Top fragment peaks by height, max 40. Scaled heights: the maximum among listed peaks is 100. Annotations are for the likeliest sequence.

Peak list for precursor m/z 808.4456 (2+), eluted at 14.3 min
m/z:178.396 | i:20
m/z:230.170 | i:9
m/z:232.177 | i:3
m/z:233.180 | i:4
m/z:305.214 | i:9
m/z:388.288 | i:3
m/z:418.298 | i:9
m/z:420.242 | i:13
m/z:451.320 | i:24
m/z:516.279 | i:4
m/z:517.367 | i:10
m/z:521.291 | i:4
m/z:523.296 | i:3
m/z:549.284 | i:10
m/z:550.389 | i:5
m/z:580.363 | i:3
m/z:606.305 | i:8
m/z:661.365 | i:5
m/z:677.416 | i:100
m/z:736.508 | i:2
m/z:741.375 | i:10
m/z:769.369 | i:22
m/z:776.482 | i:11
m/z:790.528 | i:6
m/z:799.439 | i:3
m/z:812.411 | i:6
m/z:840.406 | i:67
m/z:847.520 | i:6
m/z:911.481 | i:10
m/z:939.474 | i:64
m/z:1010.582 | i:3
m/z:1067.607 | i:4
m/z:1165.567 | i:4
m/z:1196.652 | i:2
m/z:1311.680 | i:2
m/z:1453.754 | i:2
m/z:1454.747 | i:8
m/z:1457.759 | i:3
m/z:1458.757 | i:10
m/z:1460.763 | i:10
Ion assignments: 451.320 is y1+ +K(+304.21), 580.363 is y2+ +E, 677.416 is y3+ +P, 776.482 is y4+ +V, 847.520 is y5+ +A, 1010.582 is y6+ +Y, 1067.607 is y7+ +G, 1196.652 is y8+ +E, 420.242 is b1+ +(+304.21)-D, 549.284 is b2+ +E, 606.305 is b3+ +G, 769.369 is b4+ +Y, 840.406 is b5+ +A, 939.474 is b6+ +V, 1165.567 is b8+ +PE, 521.291 is a2+, 741.375 is a4+, 812.411 is a5+, 911.481 is a6+, 799.439 is prec-H2O++, 305.214 is tag ion
Candidate sequences:
- (+304.21)-DEGYAVPEK(+304.21), probability 0.99
Modifications: a TMTpro tag on the N-terminus and a TMTpro tag on K9 | Molecular formula: C60[13C]14H116N12[15N]4O23 | Precursor error: +1.0 ppm | Bonds covered: 8 of 8 | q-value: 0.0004 | Source protein: rRNA-processing protein FYV7 (FYV7, Q12247) | Residues: 42-50 | Organism: Saccharomyces cerevisiae | Residues whose order the peaks leave open: none

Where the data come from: The biological source of the sample is Saccharomyces cerevisiae. Experimental condition: strain: W303; material: cells; genotype: wild type; medium: YEPD (yeast extract, peptone, glucose); method: TMT isobaric labelling. The sample was digested using trypsin. The data were collected using HCD fragmentation.